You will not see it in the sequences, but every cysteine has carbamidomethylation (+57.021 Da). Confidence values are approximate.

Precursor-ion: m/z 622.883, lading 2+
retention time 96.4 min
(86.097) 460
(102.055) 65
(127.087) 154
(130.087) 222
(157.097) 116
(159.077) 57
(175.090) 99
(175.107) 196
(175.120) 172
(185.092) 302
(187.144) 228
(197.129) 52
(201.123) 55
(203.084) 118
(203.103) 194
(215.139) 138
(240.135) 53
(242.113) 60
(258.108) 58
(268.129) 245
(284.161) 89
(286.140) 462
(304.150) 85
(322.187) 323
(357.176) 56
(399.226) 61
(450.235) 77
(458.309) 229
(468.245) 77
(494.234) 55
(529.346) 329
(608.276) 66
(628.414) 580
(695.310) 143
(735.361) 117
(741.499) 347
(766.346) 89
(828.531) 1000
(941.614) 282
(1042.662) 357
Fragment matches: 175.120 y1 | 458.309 y4 | 529.346 y5 | 628.414 y6 | 741.499 y7 | 828.531 y8 | 941.614 y9 | 1042.662 y10 | 203.103 b2 | 304.150 b3 | 185.092 b2-H2O | 286.140 b3-H2O | 399.226 b4-H2O | 175.107 a2 | 187.144 TL-CO internal | 197.129 TL-H2O internal | 201.123 LS internal | 215.139 TL internal | 86.097 immonium L/I
Candidates, best first:
- TTTLSIVAGLLR (confidence 0.99)
Mods: none
Calculated monoisotopic mass: 1243.7500 Da
Share of listed intensity explained: 70%
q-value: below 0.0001
Neutral mass: 1243.751 Da

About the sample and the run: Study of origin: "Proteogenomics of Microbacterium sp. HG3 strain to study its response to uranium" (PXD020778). Organism(s): Microbacterium sp. Enzyme used for proteolysis: trypsin. The mass spectrometer was Q Exactive HF.